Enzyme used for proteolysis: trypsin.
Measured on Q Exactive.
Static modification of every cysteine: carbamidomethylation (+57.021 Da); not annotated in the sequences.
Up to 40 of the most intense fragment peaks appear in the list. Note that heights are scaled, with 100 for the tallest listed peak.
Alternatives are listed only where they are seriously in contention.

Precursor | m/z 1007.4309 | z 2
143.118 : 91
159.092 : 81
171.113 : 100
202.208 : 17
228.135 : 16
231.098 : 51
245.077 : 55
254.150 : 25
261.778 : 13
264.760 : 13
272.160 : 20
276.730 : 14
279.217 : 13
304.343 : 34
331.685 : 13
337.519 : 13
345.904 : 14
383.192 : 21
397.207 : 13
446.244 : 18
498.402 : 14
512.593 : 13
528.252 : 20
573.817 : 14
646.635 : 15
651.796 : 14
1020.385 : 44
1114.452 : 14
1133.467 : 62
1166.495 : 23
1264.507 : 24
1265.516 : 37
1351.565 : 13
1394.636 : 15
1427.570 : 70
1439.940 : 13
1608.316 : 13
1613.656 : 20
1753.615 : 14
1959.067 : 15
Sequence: AVTEWYMLRDEQNDED, almost certain, 99%
PTMs: none; Calculated mass: 2012.8422 Da; Intensity explained: 65%; Bonds covered: 8 of 15; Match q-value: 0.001
Peak labels: 1020.385 y8 | 1133.467 y9 | 1264.507 y10 | 1427.570 y11 | 1613.656 y12 | 171.113 b2 | 272.160 b3 | 1394.636 b11 | 245.077 y2-H2O | 254.150 b3-H2O | 383.192 b4-H2O | 143.118 a2 | 231.098 internal-TE | 159.092 Imm-W | 1265.516 y10 13C